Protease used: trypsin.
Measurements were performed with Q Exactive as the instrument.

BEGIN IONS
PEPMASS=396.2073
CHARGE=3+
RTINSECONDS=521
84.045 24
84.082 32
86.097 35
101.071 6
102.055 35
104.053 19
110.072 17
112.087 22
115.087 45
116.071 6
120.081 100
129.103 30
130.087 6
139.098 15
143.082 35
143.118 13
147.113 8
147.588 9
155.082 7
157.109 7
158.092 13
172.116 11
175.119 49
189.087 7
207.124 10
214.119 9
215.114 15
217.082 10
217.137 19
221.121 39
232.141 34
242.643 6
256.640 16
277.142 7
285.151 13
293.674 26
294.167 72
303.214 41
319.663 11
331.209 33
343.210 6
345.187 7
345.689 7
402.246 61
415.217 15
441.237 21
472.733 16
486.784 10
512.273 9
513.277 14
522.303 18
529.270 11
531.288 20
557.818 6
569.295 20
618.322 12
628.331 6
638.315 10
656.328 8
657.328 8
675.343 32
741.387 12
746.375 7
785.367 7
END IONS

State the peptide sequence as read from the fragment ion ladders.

Neutral precursor mass: 1185.600 Da, from m/z 396.2073 at charge 3+.

Reading the y ions from the C-terminus, with water plus a proton (19.018) as the start:
y1 175.119: +156.101 = R
y2 232.141: +57.022 = G
y3 331.209: +99.068 = V
y4 402.246: +71.037 = A
y5 531.288: +129.042 = E
y6 618.322: +87.034 = S
y7 675.343: +57.021 = G
y8 746.375: +71.032 = A
Spacing between the final y ion and MH+: 440.23 = a gap of unknown composition

b ladder, read from the N-terminal end, beginning with a proton (1.007):
b2 294.167: +293.160 = a gap that fits H + R (order open)
b3 441.237: +147.070 = F
b4 512.273: +71.036 = A
b5 569.295: +57.022 = G
b6 656.328: +87.033 = S
b7 785.367: +129.039 = E

Combined: (293.160 Da)FAGSEAVGR. These steps give only the mass of each gap.

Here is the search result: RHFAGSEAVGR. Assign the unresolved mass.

293.160: RH, 293.160 by calculation
Total: 1185.600 Da calculated, 1185.600 Da from the precursor.

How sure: secure, 99%
Interpreted peaks:
- Imm-E-H2O, 84.045
- Imm-E, 102.055
- Imm-H, 110.072
- Imm-R-NH3, 112.087
- Imm-F, 120.081
- b2 2+, 147.588
- y1-H2O, 157.109
- y1-NH3, 158.092
- y1, 175.119
- internal-SE-CO, 189.087
- y2-NH3, 215.114
- internal-SE, 217.082
- b3 2+, 221.121
- y2, 232.141
- b4 2+, 256.640
- b2-NH3, 277.142
- b5 2+, 285.151
- b2, 294.167
- b6-H2O 2+, 319.663
- y3, 331.209
- y4, 402.246
- b3, 441.237
- b4, 512.273
- y5-H2O, 513.277
- y5, 531.288
- b5, 569.295
- y6, 618.322
- a6, 628.331
- b6-H2O, 638.315
- b6, 656.328
- y7-H2O, 657.328
- y7, 675.343
- y8, 746.375
- b7, 785.367